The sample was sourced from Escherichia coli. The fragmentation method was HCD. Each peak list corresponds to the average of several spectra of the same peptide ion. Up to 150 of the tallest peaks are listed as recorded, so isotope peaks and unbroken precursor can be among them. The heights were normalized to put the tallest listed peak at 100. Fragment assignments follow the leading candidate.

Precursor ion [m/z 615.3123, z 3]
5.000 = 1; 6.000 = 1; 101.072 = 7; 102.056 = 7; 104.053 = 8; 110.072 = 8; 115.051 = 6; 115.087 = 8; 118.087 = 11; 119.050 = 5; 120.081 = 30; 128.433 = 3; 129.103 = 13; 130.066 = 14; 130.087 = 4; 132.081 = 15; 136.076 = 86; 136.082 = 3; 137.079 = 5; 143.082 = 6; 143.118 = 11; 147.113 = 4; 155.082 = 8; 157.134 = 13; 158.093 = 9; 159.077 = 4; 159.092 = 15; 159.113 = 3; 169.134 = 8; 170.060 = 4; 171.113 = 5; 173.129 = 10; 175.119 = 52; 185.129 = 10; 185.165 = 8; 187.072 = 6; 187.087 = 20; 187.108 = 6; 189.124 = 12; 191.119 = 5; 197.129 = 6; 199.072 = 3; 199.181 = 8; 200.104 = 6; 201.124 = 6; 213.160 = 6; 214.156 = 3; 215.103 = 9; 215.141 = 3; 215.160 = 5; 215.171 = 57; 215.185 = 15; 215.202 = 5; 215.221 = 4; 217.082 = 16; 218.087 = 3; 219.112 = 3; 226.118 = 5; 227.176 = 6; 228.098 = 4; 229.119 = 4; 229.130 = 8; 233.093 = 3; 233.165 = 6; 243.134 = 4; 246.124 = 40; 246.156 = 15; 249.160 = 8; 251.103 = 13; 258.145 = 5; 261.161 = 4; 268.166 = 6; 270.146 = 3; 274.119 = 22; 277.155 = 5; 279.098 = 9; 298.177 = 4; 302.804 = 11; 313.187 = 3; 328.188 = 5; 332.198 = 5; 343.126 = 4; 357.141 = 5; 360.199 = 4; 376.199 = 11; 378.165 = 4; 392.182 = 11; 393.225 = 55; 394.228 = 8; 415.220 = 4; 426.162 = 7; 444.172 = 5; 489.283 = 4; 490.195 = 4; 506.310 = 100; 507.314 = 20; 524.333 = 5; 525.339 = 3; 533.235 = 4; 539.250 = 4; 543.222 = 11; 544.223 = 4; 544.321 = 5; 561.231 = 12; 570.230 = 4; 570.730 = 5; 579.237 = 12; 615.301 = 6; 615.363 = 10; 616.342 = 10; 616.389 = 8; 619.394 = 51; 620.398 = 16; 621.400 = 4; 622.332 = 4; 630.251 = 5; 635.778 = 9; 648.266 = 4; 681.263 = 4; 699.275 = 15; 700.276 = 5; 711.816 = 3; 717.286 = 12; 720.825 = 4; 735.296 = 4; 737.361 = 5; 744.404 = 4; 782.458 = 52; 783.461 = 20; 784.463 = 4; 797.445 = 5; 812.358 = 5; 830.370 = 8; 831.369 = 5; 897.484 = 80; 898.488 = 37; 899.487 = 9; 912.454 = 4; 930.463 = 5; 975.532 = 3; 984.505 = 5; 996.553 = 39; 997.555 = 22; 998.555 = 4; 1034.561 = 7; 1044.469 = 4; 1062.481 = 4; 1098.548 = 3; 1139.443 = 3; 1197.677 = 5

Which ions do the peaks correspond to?
120.081	imm F
136.076	imm Y
137.079	imm Y+i
158.093	y1-17
159.077	AS internal
159.092	imm W
173.129	SI-28 internal
175.119	y1
185.165	IV-28 internal
187.072	DA internal
187.108	VD-28 internal
191.119	FA-28 internal
199.072	TD-18 internal
199.181	LI-28 internal
201.124	SI internal
213.160	IV internal
215.103	VD internal
217.082	TD internal
218.087	TD internal+i
219.112	FA internal
227.176	LI internal
229.130	y2-17
233.165	IF-28 internal
246.124	a2
246.156	y2
249.160	YL-28 internal
251.103	DY-28 internal
261.161	IF internal
274.119	b2
277.155	YL internal
279.098	DY internal
328.188	IVD internal
332.198	IFA internal
376.199	y3-17
378.165	VDY internal
392.182	DYL internal
393.225	y3
394.228	y3+i
415.220	SIVD internal
489.283	y4-17
490.195	b4
506.310	y4
507.314	y4+i
533.235	a5
543.222	b5-18
544.223	b5-18+i
561.231	b5
619.394	y5
620.398	y5+i
621.400	y5+2i
630.251	b6-18
648.266	b6
717.286	b7-18
735.296	b7
782.458	y6
783.461	y6+i
784.463	y6+2i
830.370	b8-18
831.369	b8-18+i
897.484	y7
898.488	y7+i
899.487	y7+2i
996.553	y8
997.555	y8+i
998.555	y8+2i
1044.469	b10-18
1062.481	b10

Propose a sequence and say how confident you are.
SWTDASSIVDYLIFAR
Match confidence: near certain, 99%
Other possibilities: none

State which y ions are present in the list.
y1, y2, y3, y4, y5, y6, y7 and y8.

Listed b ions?
b2, b4, b5, b6, b7 and b10.